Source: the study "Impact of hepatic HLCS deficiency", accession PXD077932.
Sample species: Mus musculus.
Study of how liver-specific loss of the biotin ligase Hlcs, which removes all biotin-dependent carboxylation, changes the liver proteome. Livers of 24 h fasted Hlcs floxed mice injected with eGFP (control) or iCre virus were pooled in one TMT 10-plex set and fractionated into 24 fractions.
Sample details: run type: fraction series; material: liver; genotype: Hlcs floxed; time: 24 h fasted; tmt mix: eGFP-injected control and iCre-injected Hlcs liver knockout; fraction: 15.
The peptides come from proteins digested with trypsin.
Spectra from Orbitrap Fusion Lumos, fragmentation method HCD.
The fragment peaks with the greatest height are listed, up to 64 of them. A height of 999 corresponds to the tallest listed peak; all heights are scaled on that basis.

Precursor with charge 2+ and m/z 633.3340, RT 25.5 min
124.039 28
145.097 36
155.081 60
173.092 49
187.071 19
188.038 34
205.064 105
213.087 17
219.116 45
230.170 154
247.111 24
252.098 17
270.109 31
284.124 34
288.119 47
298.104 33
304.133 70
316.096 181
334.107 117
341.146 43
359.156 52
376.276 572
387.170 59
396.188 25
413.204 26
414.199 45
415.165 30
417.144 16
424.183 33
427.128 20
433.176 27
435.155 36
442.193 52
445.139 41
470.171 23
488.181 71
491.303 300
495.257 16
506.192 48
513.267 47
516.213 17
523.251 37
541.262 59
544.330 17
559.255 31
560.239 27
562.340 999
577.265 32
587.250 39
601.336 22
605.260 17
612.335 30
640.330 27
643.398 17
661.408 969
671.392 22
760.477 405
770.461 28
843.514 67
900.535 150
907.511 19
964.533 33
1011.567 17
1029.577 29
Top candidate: ATEGM(+15.99)VVADK(+229.16)
ID confidence: secure, 99%
Formula: C50[13C]4H93N12[15N]O19S
Share of listed intensity explained: 88%
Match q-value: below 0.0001
Species: Mus musculus
Assigned peaks:
y1 376.276
y2 491.303
y3 562.340
y4 661.408
y5 760.477
y6 907.511
y7 964.533
b2 173.092
b4 359.156
b5 506.192
b6 605.260
y3-H2O 544.330
y4-H2O 643.398
y6-CH4SO 843.514
y7-CH4SO 900.535
y8-CH4SO 1029.577
b2-H2O 155.081
b3-H2O 284.124
b4-H2O 341.146
b5-CH4SO 442.193
b5-H2O 488.181
b6-CH4SO 541.262
b6-H2O 587.250
b7-CH4SO 640.330
a2 145.097
a6 577.265
parent-CH4SO++ 601.336
internal EG 187.071
internal GM(+15.99) 205.064
internal M(+15.99)V-CO 219.116
internal M(+15.99)V 247.111
internal TEG-H2O 270.109
internal TEG 288.119
internal GM(+15.99)V 304.133
internal EGM(+15.99)-H2O 316.096
internal EGM(+15.99) 334.107
internal EGM(+15.99)V 433.176
internal TEGM(+15.99) 435.155
cleaved tag 230.170